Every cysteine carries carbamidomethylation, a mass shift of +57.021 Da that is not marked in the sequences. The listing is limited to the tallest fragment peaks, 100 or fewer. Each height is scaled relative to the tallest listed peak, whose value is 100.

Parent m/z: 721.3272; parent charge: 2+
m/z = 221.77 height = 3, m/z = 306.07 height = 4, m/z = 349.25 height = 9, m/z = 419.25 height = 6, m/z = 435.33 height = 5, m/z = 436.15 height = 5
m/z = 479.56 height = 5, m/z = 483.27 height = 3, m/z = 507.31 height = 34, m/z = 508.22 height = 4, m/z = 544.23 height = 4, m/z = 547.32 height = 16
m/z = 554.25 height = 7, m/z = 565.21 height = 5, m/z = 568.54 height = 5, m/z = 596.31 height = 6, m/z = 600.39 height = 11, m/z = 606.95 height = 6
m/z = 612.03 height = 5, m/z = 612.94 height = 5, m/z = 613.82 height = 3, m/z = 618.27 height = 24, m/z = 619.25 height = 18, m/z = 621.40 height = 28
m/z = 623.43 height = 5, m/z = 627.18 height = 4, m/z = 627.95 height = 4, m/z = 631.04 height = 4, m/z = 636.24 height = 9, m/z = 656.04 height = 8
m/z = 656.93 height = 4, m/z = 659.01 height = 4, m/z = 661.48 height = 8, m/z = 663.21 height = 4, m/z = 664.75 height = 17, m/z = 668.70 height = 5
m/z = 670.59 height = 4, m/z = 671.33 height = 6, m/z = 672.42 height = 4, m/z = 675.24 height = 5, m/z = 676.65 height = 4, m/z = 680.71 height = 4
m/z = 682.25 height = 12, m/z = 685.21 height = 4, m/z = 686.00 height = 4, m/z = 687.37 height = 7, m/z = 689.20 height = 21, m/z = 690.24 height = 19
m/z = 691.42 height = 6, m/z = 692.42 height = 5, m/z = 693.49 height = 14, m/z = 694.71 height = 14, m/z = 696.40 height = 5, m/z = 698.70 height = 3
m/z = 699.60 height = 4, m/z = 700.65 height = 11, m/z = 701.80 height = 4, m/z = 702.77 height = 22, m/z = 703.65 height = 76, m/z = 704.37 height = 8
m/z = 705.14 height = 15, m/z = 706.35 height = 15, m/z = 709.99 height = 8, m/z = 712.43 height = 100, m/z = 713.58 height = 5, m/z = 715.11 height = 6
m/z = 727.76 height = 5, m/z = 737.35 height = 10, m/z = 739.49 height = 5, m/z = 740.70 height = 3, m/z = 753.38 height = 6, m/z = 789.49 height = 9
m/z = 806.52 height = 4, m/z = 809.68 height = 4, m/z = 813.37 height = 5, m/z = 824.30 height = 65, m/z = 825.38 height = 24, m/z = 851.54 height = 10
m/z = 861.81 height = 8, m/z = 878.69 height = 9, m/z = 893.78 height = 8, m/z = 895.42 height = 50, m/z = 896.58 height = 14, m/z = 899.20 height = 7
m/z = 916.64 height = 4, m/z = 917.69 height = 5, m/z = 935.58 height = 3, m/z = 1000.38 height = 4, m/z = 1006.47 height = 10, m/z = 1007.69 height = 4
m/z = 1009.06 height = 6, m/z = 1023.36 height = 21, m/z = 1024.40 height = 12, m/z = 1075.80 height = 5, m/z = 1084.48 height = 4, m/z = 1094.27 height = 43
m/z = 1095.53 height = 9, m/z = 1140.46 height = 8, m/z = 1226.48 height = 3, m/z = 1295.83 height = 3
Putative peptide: LSM(ox)AQASTEASSDK
Match confidence: firm
Alternative assignments: none
Elemental formula: C56H96N16O26S
Mass error: -0.3 ppm
Bonds covered: 11 of 13
Protein's organism: Mus musculus
Measured neutral mass: 1440.640 Da
Residues whose order the peaks leave open: S12-K14
Peak identities: 349.25 y3 +SDK, 436.15 y4 +S, 507.31 y5 +A, 636.24 y6 +E, 737.35 y7 +T, 824.30 y8 +S, 895.42 y9 +A, 1023.36 y10 +Q, 1094.27 y11 +A, 621.40 y12 2+ +M(ox), 664.75 y13 2+ +S, 547.32 b5, 618.27 b6 +A, 705.14 b7 +S, 1006.47 b10 +TEA, 600.39 b6-H2O, 687.37 b7-H2O, 712.43 prec-H2O 2+, 508.22 y5 M+1, 825.38 y8 M+1, 896.58 y9 M+1, 1024.40 y10 M+1

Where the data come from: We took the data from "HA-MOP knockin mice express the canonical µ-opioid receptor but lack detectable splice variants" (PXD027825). Species: Mus musculus. Sample details: material: brain HA immunoprecipitate, HA-MOP gel band; genotype: HA-MOP knock-in (HA-tagged Oprm1); treatment: etonitazene; dose: 30 µg/kg i.p; time: 30 min; extract: anti-HA immunoprecipitation, in-gel tryptic digest. enzyme=trypsin. Note that the data were acquired on LTQ Orbitrap Velos with CID fragmentation. MS2 resolution: low (0.5 m/z tolerance).